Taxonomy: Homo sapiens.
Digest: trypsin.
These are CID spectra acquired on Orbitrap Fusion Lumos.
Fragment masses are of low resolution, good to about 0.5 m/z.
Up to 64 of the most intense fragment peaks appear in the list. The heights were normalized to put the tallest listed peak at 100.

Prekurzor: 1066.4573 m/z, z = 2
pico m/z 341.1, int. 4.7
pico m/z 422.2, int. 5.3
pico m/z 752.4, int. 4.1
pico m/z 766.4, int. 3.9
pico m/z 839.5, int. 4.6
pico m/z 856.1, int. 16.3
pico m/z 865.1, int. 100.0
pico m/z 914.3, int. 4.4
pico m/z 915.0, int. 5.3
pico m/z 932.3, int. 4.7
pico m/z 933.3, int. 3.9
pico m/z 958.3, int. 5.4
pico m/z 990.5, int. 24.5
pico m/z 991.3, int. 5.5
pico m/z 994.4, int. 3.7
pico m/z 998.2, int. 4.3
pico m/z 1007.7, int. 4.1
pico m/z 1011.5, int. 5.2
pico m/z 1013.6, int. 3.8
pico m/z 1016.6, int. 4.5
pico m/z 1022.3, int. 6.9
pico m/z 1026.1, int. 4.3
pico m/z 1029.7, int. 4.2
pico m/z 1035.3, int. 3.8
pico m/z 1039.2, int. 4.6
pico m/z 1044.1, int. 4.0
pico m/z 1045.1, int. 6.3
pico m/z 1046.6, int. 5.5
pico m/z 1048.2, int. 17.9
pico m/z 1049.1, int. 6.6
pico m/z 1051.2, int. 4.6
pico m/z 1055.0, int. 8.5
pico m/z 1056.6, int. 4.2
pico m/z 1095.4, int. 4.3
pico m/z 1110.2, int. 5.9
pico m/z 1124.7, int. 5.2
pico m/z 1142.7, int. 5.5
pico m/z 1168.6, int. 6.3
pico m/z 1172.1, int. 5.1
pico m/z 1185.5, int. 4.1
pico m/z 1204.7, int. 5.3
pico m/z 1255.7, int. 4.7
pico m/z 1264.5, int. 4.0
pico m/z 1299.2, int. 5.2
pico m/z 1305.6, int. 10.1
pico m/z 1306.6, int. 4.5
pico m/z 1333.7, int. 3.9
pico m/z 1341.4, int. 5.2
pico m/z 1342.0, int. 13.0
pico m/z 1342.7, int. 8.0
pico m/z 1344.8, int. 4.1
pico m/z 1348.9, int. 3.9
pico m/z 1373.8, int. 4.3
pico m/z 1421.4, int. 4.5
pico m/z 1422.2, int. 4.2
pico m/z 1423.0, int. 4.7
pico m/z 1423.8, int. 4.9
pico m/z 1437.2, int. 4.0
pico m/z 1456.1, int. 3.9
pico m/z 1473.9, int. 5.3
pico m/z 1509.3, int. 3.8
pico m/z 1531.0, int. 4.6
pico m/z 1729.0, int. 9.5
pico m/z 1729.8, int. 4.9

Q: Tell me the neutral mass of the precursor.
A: First m/z − 1.00728, then × 2: 2130.900 Da.

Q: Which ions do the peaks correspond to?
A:
m/z 422.2: y3
m/z 752.4: y6
m/z 839.5: y7
m/z 856.1: b17++ or y16-H2O++
m/z 865.1: y16++
m/z 990.5: y8
m/z 991.3: y8 isotope
m/z 1011.5: b11-H2O
m/z 1029.7: b11
m/z 1124.7: b12-H2O
m/z 1142.7: b12
m/z 1204.7: y10
m/z 1305.6: y11
m/z 1306.6: y11 isotope
m/z 1473.9: y13
m/z 1729.0: y16
m/z 1729.8: y16 isotope

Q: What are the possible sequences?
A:
- GC[+57.0215]SVPTGPATTIC[+47.9847]SSDKSC[+57.0215]R 0.90

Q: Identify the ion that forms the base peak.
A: The peak at m/z 865.1 is assigned to y16++, which represents the last 16 residues (PTGPATTICSSDKSCR), charge 2+.

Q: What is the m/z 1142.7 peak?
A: m/z 1142.7 is assigned as b12, that is, the first 12 residues (GCSVPTGPATTI), charge 1+.

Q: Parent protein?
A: Keratin-associated protein 3-3 (KRTAP3-3, Q9BYR6), residues 8 to 27.